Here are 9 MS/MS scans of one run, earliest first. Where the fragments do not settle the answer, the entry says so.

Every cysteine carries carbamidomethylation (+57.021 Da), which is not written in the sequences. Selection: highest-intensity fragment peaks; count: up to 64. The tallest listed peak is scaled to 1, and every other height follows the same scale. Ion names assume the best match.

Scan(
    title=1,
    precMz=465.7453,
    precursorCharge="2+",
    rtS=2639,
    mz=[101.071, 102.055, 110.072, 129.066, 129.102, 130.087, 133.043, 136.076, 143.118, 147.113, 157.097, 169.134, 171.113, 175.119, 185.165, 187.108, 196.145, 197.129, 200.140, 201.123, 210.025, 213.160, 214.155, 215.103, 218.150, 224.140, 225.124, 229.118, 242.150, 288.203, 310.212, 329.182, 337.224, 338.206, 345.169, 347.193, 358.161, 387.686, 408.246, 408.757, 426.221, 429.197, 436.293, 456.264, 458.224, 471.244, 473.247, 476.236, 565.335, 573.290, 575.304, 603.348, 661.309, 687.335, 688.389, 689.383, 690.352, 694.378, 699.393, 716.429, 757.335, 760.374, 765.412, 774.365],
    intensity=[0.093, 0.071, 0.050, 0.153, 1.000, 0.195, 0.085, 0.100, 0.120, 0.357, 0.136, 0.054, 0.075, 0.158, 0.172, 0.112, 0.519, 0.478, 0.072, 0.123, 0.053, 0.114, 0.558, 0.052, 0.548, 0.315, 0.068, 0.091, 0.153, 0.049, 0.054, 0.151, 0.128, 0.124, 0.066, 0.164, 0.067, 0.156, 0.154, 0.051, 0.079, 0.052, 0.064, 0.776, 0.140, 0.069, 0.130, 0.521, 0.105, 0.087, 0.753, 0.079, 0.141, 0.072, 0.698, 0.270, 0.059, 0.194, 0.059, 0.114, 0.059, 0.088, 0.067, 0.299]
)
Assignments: no ion series assigned
Match: not identified

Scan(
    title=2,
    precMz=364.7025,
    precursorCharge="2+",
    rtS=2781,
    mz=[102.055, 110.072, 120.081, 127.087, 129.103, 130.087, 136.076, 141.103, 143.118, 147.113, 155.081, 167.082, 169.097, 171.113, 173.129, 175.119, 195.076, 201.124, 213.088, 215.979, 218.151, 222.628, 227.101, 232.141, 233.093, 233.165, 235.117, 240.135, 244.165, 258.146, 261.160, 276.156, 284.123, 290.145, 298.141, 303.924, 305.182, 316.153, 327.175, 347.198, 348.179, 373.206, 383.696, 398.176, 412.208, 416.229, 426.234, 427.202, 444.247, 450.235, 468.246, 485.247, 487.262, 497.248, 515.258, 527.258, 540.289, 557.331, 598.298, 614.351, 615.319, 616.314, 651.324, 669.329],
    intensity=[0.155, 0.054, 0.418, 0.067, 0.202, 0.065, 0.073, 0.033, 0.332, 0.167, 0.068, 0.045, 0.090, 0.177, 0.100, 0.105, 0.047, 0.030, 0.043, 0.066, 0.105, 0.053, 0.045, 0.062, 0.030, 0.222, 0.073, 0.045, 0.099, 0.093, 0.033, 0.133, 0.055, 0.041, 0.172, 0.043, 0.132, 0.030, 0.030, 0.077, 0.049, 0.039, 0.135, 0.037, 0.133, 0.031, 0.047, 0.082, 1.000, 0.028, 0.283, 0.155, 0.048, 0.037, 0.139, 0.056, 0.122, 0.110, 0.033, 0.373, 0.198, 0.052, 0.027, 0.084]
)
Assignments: no ion series assigned
Match: not identified

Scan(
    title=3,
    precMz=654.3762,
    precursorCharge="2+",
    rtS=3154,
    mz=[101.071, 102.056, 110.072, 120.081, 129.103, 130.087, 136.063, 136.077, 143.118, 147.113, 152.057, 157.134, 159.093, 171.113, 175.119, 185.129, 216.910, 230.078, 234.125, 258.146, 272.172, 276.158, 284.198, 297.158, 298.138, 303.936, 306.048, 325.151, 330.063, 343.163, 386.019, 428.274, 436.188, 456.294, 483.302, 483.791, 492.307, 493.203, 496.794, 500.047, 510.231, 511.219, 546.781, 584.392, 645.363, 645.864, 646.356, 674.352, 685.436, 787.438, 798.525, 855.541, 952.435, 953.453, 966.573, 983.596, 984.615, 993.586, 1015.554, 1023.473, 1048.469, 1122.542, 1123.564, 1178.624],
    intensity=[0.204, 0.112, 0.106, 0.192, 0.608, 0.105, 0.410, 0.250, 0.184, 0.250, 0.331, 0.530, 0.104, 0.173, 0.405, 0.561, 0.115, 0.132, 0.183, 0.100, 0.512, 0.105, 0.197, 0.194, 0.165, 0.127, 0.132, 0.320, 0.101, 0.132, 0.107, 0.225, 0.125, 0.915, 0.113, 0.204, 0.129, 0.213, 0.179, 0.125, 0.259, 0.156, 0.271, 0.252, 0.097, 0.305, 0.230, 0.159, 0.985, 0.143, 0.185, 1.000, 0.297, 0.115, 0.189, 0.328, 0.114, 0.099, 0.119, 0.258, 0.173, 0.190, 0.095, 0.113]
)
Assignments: no ion series assigned
Match: none found

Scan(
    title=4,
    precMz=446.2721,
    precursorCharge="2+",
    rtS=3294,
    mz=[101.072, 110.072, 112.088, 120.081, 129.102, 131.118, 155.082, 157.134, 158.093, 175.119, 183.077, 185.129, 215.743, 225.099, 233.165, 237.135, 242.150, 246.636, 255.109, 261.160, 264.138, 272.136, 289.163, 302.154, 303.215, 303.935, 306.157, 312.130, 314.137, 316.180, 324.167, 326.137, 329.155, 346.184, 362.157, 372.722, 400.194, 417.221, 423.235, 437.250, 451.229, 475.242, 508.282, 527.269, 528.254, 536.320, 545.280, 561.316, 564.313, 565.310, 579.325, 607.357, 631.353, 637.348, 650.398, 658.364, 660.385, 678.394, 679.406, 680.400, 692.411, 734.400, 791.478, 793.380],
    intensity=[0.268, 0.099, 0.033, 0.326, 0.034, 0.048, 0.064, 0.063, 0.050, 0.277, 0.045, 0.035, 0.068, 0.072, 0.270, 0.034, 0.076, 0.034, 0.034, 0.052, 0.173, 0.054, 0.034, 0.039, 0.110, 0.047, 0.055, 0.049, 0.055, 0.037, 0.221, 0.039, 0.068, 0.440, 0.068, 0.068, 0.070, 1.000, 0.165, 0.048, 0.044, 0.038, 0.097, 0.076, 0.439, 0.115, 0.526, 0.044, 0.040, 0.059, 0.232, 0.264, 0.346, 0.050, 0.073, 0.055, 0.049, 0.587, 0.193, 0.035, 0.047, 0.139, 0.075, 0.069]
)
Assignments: 112.09 [imm R-17] | 120.08 [imm F] | 158.09 [y1-17] | 175.12 [y1] | 451.23 [y3] | 561.32 [y4-18] | 579.33 [y4] | 692.41 [y5]
Match: KALKEFR (very low)
Probably co-isolated: VSHVLAALQAGNR (3+), giving 289.16 [y2] | 324.17 [b3] | 346.18 [y3] | 417.22 [y4] | 423.24 [b4] | 536.32 [b5] | 545.28 [y5] | 607.36 [b6] | 658.36 [y6] | 678.39 [b7] | 791.48 [b8]

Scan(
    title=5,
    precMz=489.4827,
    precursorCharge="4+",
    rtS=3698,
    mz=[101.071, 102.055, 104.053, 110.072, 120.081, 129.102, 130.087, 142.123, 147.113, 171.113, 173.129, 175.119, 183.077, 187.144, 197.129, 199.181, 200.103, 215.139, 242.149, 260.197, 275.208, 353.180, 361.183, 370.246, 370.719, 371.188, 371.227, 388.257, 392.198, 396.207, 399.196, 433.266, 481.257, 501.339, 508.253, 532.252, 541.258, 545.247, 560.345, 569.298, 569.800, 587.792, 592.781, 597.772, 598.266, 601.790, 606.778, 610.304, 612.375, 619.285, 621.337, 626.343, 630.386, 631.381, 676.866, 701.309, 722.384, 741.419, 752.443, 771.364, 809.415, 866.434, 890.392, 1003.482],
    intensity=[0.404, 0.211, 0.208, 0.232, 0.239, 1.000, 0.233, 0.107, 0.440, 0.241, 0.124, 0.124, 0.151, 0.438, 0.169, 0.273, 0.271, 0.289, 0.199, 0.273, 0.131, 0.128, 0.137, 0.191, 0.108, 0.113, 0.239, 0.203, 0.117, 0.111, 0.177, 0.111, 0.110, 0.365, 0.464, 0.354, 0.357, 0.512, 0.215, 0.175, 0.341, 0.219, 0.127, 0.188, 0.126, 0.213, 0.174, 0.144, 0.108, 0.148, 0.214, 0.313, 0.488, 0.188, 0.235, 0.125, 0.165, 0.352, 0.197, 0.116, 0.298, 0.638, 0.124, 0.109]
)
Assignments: 102.06 [imm E] | 104.05 [imm M] | 120.08 [imm F] | 129.10 [a2] | 130.09 [y1-17] | 147.11 [y1] | 399.20 [y6^2] | 619.29 [y17^3] | 771.36 [y13^2]
Match: VGGAEGTKLDDDFKDMEK (low)

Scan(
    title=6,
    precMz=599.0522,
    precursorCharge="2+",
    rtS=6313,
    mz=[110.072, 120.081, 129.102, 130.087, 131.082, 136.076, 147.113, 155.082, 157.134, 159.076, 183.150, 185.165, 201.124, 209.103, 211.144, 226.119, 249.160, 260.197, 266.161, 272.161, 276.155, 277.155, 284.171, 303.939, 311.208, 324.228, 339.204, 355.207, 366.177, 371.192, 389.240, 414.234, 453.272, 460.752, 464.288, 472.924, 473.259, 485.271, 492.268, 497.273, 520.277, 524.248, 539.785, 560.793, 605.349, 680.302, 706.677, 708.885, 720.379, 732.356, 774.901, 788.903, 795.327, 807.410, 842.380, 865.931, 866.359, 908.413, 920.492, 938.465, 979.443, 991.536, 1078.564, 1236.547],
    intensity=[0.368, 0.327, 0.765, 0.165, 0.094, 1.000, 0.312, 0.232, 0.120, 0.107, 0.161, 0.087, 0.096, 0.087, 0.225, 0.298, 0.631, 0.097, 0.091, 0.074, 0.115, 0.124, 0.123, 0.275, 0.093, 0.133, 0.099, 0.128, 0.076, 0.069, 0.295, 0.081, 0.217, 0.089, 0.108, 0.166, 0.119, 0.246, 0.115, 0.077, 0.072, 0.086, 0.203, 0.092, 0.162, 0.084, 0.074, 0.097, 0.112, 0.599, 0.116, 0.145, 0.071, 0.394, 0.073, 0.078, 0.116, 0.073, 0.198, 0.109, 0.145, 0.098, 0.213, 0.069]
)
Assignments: no ion series assigned
Match: unidentified

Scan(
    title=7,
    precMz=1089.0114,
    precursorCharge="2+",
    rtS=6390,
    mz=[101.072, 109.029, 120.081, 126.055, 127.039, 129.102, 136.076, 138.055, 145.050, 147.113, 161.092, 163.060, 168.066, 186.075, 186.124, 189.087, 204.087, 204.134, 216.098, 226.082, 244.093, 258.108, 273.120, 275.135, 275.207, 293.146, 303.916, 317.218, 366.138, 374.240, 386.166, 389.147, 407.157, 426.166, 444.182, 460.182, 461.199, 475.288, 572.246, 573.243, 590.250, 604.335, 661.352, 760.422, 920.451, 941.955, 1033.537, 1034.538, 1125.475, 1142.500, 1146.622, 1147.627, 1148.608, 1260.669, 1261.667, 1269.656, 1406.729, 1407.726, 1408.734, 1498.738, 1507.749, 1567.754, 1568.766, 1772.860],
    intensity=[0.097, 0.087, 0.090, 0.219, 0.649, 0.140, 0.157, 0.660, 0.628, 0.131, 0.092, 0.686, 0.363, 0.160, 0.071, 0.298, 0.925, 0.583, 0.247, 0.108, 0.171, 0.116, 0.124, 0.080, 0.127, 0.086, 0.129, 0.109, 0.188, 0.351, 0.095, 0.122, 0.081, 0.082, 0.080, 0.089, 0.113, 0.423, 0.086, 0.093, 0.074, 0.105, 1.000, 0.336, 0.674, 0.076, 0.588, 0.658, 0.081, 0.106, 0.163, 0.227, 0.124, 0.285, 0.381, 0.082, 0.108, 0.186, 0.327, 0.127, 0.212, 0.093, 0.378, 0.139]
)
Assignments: no ion series assigned
Match: unassigned
A peptide near this m/z would explain some peaks: STSQGFCFNILCVGETGIGK (2+), giving 147.11 [y1] | 189.09 [b2] | 204.13 [y2] | 317.22 [y3] | 374.24 [y4] | 461.20 [b5] | 475.29 [y5] | 604.34 [y6] | 661.35 [y7] | 760.42 [y8] | 920.45 [y9] | 1033.54 [y10] | 1142.50 [b10] | 1146.62 [y11] | 1260.67 [y12] | 1407.73 [y13] | 1567.75 [y14]

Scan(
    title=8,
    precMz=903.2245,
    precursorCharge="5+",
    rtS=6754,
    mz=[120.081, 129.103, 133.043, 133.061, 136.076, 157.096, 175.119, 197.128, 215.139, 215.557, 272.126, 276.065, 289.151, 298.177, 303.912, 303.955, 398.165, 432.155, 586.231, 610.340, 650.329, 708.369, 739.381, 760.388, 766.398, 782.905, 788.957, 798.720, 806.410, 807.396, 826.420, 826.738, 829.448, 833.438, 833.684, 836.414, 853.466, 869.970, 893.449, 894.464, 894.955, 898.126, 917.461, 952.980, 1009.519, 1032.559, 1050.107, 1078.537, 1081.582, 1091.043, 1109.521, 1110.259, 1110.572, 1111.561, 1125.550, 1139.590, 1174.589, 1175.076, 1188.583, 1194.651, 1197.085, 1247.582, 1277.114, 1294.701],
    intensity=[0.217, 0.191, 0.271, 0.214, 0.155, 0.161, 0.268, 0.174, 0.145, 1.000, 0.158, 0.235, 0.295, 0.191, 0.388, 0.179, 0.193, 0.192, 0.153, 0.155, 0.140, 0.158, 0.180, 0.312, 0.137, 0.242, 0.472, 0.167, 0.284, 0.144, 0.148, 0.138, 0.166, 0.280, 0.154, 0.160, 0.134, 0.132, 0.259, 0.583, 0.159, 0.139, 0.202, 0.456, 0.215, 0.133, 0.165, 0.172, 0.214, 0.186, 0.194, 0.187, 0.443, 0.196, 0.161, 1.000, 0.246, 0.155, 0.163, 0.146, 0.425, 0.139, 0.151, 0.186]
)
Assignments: no ion series assigned
Match: no peptide assigned

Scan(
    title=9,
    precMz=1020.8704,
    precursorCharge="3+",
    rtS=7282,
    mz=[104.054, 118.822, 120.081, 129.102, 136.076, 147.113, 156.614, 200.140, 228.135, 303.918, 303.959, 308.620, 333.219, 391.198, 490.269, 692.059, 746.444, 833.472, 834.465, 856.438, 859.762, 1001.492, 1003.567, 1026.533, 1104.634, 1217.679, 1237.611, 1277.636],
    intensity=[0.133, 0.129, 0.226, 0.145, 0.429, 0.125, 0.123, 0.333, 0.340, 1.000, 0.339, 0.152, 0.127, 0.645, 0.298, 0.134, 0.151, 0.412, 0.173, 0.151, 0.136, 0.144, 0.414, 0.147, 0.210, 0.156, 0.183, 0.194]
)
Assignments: 104.05 [imm M] | 129.10 [y1-18] | 136.08 [imm Y] | 147.11 [y1] | 200.14 [a2] | 228.14 [b2] | 333.22 [y3] | 391.20 [b3] | 490.27 [b4] | 746.44 [y7] | 833.47 [y8] | 1003.57 [y10] | 1104.63 [y11] | 1277.64 [y24-17^2]
Match: NLYVVTEAYEVSKDTMLTGLSSVNLSVK (high)
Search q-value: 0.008
Residues whose order the peaks leave open: N1-L2, V5-L17, G19-L20, S22-L25, S26-V27

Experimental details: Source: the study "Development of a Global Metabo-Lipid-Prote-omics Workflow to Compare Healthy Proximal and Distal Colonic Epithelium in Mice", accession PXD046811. Species of origin: Mus musculus. MTBE/MeOH/NH4Cl extraction; protein pellet lysed in urea, reduced, alkylated, trypsin digested, C18 desalted; nanoLC Q Exactive HF-X, DDA, positive mode. Enzyme used for proteolysis: trypsin. Spectra were recorded on Q Exactive HF-X using HCD fragmentation.